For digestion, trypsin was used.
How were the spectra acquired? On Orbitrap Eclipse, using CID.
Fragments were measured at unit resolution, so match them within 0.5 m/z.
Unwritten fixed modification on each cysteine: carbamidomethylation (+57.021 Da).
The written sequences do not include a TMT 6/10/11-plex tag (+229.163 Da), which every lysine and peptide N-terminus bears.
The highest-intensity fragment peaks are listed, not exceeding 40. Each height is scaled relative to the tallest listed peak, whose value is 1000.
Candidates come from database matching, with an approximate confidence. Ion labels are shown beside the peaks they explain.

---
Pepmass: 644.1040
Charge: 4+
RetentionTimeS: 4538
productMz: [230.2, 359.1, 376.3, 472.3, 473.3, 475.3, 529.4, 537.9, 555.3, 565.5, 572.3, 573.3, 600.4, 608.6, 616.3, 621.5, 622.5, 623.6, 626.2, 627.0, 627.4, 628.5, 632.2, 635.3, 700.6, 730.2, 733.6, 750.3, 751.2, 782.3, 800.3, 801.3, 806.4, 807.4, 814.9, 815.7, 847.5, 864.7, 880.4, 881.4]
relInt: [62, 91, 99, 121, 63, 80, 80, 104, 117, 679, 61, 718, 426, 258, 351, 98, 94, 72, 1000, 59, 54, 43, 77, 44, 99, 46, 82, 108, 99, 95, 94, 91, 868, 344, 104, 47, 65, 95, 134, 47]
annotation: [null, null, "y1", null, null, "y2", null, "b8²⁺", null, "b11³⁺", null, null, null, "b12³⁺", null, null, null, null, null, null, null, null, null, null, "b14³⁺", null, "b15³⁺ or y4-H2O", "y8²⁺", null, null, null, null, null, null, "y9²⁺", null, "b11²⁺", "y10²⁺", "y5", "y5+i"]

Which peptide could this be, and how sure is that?
SRGCGVVEFKDEEFVK
Probability: 0.99